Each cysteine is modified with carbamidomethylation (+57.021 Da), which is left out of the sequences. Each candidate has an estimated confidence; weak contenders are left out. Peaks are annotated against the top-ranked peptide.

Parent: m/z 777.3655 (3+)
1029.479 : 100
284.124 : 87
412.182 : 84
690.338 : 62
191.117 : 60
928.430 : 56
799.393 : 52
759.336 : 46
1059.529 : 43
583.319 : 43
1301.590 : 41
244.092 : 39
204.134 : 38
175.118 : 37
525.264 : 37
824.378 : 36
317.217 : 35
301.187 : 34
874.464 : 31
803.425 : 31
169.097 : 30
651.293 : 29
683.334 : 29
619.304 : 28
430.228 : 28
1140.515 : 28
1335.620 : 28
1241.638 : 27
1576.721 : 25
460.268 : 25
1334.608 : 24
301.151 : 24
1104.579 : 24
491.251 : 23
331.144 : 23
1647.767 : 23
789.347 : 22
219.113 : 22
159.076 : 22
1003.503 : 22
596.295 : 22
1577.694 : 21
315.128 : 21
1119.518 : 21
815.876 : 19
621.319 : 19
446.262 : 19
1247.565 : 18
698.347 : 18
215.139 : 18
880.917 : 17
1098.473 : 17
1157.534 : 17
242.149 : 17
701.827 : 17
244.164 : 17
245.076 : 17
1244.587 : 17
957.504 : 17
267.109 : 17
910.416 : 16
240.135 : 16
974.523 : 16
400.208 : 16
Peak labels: [(204.134, "y2"), (317.217, "y3"), (446.262, "y4"), (583.319, "y5"), (698.347, "y6"), (799.393, "y7"), (400.208, "y7++"), (1157.534, "y10"), (1244.587, "y11"), (651.293, "y12++"), (701.827, "y13++"), (1576.721, "y15"), (1647.767, "y16"), (824.378, "y16++"), (880.917, "y17++"), (159.076, "b2"), (683.334, "b7"), (928.430, "b10"), (1029.479, "b11"), (1301.590, "b14"), (1140.515, "y10-NH3"), (815.876, "y16-NH3++"), (910.416, "b10-H2O"), (284.124, "internal-PAD"), (315.128, "internal-ADQ"), (412.182, "internal-PADQ"), (525.264, "internal-PADQI")]
Peptide: ASPADQIASSTGSQTETDHELGK - almost certain
Molecular formula: C94H152N28O41
Intensity explained: 49%
Cleavages seen: 15 of 22
Precursor neutral mass: 2329.075 Da
Residues whose order the peaks leave open: A1-S2, P3-Q6, T15-E16, G22-K23

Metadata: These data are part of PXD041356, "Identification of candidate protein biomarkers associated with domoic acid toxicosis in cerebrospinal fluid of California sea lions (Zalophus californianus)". The sample analysed here came from Zalophus californianus. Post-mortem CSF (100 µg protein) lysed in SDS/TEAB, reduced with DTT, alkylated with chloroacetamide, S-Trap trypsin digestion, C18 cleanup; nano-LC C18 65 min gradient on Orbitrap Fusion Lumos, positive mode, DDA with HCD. The sample: material: cerebrospinal fluid; setting: stranded animals in rehabilitation, collected post-mortem. Peptides were produced with trypsin as the protease. Recorded on Orbitrap Fusion Lumos.